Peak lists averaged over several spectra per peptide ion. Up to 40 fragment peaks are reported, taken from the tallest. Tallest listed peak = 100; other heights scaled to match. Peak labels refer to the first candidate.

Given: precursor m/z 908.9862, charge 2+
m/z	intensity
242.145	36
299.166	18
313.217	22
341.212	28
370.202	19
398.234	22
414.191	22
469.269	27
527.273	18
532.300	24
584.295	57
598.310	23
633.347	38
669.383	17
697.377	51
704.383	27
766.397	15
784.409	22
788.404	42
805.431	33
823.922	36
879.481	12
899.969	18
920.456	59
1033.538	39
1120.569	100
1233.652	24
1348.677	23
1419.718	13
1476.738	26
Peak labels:
y11	1120.57
y9	920.46
b7	584.30
b8	697.38
y16 2+	788.40
y10	1033.54
y6	633.35
y17 2+	823.92
b3	242.15
y8	805.43
b4	341.21
b6	469.27
y7	704.38
y15	1476.74
y12	1233.65
y5	532.30
y13	1348.68
b5	398.23
b9	784.41
a4	313.22
int(AVGA)	299.17
p-H2O 2+	899.97
a8	669.38
b9-H2O	766.40
y14	1419.72
b10-H2O	879.48
Candidate: AVAVGADISLDTATGNLTK [near certain]
Mods: none; Theoretical neutral mass: 1815.9578 Da; Intensity explained: 91%; Backbone bonds with an ion: 13 of 18; Order not fixed by the main ion series: A1-V2, G15-K19

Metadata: The biological source of the sample is Zea mays. Fragmentation method: CID.